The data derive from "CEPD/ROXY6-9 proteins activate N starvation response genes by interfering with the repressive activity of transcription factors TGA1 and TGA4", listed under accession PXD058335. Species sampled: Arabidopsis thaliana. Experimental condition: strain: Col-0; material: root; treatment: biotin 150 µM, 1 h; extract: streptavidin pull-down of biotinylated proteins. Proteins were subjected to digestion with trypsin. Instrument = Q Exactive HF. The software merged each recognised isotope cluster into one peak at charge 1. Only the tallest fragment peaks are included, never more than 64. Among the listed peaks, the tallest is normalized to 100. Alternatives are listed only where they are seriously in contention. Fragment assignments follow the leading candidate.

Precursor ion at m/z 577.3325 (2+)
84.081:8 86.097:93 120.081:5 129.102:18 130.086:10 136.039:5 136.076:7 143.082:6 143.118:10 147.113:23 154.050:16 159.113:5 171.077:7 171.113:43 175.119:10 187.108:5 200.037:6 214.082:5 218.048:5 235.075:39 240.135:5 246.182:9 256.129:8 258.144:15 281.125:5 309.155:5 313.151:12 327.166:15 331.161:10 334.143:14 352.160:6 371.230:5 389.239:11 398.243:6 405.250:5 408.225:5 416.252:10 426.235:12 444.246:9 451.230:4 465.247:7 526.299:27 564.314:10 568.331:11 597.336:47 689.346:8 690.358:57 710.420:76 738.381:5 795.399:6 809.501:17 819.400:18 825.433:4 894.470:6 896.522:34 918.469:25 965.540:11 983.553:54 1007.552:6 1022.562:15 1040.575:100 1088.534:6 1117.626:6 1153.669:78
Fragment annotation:
- y1, 147.113
- y2, 246.182
- y3, 389.239
- y4, 526.299
- y5, 597.336
- y6, 710.420
- y7++, 405.250
- y8, 896.522
- y9, 983.553
- y10, 1040.575
- b2, 171.113
- b3, 258.144
- b5, 444.246
- b10, 1007.552
- y1-H2O, 129.102
- y1-NH3, 130.086
- y3-H2O, 371.230
- y9-H2O, 965.540
- y10-H2O, 1022.562
- b3-H2O, 240.135
- b4-H2O, 327.166
- b5-H2O, 426.235
- a2, 143.118
- a5, 416.252
- precursor-H2O++, 568.331
- int SV-CO, 159.113
- int SV, 187.108
- int HE(me), 281.125
- int GSSV, 331.161
- int AHE(me), 352.160
- int AHE(me)V, 451.230
- int IAHE(me), 465.247
- immonium K-NH3, 84.081
- immonium L/I, 86.097
Matches:
  IGSSVIAHE(me)VK (0.90)
Formula: C51H88N14O16; Calculated mass: 1152.6503 Da; Precursor error: +0.2 ppm; Intensity explained: 64%; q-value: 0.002; Order taken from the database: none